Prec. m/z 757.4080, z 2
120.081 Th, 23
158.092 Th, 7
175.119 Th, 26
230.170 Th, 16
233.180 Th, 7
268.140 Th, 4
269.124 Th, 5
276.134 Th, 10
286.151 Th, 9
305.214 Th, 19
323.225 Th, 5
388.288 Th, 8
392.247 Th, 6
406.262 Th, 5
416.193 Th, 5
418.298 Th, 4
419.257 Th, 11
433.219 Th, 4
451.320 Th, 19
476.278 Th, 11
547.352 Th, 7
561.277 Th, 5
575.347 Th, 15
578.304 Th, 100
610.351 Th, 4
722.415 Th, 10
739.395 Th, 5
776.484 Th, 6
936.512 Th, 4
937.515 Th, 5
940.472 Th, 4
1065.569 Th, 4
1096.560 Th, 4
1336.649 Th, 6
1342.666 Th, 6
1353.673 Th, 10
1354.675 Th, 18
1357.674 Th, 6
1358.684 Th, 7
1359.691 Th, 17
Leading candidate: [+304.2071]-NGVFVDGAFQR 0.99
Modifications: a TMTpro tag on the N-terminus
Molecular formula: C62[13C]7H105N17[15N]2O19
Monoisotopic mass: 1512.8010 Da
Matched intensity: 59%
Bond coverage: 6 of 10
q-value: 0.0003
Observed mass: 1512.801 Da
Explained peaks: 120.081 [immonium F] | 158.092 [y_1-NH3] | 175.119 [y_1] | 276.134 [internal-FQ] | 286.151 [y_2-NH3] | 305.214 [whole tag] | 419.257 [b_1] | 433.219 [y_3-NH3] | 476.278 [b_2] | 547.352 [a_3] | 561.277 [y_5-NH3] | 575.347 [b_3] | 578.304 [y_5] | 722.415 [b_4] | 936.512 [b_6]

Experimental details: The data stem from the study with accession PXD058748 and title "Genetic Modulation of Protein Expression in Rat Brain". Species: Rattus norvegicus. The sample: material: whole brain. The proteins had been digested by trypsin. The peptide ions were fragmented by HCD; the mass spectrometer was Orbitrap Fusion.